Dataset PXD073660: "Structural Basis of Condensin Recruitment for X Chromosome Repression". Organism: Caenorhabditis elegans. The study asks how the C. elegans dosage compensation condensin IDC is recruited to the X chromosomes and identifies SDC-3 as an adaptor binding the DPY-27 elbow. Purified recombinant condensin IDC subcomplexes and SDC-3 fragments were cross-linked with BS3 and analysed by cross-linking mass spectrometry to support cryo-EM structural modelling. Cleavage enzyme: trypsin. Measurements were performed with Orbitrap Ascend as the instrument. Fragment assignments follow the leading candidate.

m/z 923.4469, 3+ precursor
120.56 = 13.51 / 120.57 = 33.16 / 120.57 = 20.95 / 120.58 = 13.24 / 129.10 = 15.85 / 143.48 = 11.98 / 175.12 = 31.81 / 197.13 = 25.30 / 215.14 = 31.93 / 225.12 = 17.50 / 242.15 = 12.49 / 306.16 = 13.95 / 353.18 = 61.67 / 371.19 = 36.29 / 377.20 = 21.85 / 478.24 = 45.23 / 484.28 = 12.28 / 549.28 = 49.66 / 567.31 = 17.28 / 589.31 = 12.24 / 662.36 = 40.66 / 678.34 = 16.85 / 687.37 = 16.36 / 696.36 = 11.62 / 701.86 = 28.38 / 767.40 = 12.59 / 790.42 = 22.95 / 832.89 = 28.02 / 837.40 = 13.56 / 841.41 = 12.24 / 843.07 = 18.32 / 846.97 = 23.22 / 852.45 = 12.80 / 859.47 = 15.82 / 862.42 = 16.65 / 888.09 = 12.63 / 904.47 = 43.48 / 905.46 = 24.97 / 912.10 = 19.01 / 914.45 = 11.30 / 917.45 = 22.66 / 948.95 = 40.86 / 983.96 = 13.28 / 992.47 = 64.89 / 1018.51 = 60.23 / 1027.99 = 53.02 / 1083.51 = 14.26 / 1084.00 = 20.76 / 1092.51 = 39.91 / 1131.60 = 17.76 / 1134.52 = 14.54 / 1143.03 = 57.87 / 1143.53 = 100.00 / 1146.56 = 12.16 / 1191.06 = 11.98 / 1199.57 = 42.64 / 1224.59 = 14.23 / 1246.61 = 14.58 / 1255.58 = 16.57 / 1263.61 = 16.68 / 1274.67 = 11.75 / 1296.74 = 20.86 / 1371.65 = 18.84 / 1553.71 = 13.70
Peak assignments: [(175.12, "y1"), (306.16, "y2"), (377.20, "y3"), (478.24, "y4"), (549.28, "y5"), (662.36, "y6"), (790.42, "y7"), (904.47, "y8"), (1018.51, "y9"), (1131.60, "y10"), (1246.61, "y11"), (701.86, "y12^2+"), (1553.71, "y13"), (841.41, "y14^2+"), (948.95, "y16^2+"), (992.47, "y17^2+"), (1027.99, "y18^2+"), (1092.51, "y19^2+"), (1143.03, "y20^2+"), (1199.57, "y21^2+"), (1263.61, "y22^2+"), (371.19, "b3"), (484.28, "b4"), (832.89, "y14-NH3^2+"), (983.96, "y17-NH3^2+"), (1083.51, "y19-H2O^2+"), (1084.00, "y19-NH3^2+"), (1134.52, "y20-NH3^2+"), (1191.06, "y21-NH3^2+"), (225.12, "b2-H2O"), (353.18, "b3-H2O"), (567.31, "b5-H2O"), (696.36, "b6-H2O"), (767.40, "b7-H2O"), (215.14, "a2"), (917.45, "precursor-H2O^3+"), (242.15, "int. LQ"), (1143.53, "y20^2+ isotope")]
Proposed sequence: ELQLTEASSQKC(triox)RDLNNQLATAMR (high)
Monoisotopic mass: 2767.3229 Da; Error: -1.5 ppm; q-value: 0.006; Source protein: Mitotic chromosome and X-chromosome-associated protein mix-1 (mix-1, Q09591); Order taken from the database: E1-L2, S9-Q10